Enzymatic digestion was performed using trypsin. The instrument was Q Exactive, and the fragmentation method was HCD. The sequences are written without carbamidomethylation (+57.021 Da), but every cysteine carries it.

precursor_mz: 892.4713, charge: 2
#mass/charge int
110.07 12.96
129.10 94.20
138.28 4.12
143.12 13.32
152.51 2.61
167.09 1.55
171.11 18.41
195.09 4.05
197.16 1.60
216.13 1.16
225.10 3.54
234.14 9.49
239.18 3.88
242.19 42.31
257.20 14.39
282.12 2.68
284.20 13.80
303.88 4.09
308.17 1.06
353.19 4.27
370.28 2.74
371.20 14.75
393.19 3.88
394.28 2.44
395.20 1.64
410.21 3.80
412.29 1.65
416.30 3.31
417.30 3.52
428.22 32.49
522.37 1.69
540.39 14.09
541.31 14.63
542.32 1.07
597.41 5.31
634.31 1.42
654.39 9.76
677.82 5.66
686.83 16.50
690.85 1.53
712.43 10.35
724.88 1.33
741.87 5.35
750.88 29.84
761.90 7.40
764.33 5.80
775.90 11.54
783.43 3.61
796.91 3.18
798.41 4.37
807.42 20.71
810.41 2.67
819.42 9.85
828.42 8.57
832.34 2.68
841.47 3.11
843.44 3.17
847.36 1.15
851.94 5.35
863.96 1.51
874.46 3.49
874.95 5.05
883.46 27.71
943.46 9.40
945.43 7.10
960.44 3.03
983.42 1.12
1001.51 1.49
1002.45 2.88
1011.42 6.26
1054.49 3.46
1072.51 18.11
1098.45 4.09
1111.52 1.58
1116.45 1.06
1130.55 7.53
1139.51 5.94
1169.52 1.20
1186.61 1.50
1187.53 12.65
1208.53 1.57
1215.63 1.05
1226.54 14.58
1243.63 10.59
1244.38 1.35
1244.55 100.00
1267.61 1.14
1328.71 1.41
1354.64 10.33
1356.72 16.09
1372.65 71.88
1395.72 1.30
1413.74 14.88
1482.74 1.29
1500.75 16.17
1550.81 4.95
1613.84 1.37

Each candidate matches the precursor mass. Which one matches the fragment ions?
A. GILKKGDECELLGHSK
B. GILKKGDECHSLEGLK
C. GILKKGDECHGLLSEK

GILKKGDECELLGHSK, choice A.

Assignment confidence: 0.99
Peak assignments: {"234.14": "y(2)", "371.20": "y(3)", "428.22": "y(4)", "541.31": "y(5)", "654.39": "y(6)", "783.43": "y(7)", "943.46": "y(8)", "1072.51": "y(9)", "1187.53": "y(10)", "1244.55": "y(11)", "1372.65": "y(12)", "686.83": "y(12)^2+", "1500.75": "y(13)", "750.88": "y(13)^2+", "1613.84": "y(14)", "807.42": "y(14)^2+", "863.96": "y(15)^2+", "171.11": "b(2)", "284.20": "b(3)", "412.29": "b(4)", "540.39": "b(5)", "597.41": "b(6)", "712.43": "b(7)", "841.47": "b(8)", "1001.51": "b(9)", "1130.55": "b(10)", "1243.63": "b(11)", "1356.72": "b(12)", "1413.74": "b(13)", "1550.81": "b(14)", "775.90": "b(14)^2+", "819.42": "b(15)^2+", "129.10": "y(1)-H2O", "216.13": "y(2)-H2O", "353.19": "y(3)-H2O", "410.21": "y(4)-H2O", "1054.49": "y(9)-H2O", "1169.52": "y(10)-H2O", "1226.54": "y(11)-H2O", "1354.64": "y(12)-H2O", "677.82": "y(12)-H2O^2+", "1482.74": "y(13)-H2O", "741.87": "y(13)-H2O^2+", "798.41": "y(14)-H2O^2+", "394.28": "b(4)-H2O", "522.37": "b(5)-H2O", "1395.72": "b(13)-H2O", "810.41": "b(15)-H2O^2+", "143.12": "a(2)", "1215.63": "a(11)", "1328.71": "a(12)", "883.46": "parent-H2O^2+", "167.09": "int. GH-CO", "195.09": "int. GH", "225.10": "int. HS", "242.19": "int. LK", "257.20": "int. KK", "282.12": "int. GHS", "308.17": "int. LGH", "370.28": "int. LKK", "395.20": "int. LGHS", "110.07": "imm H"}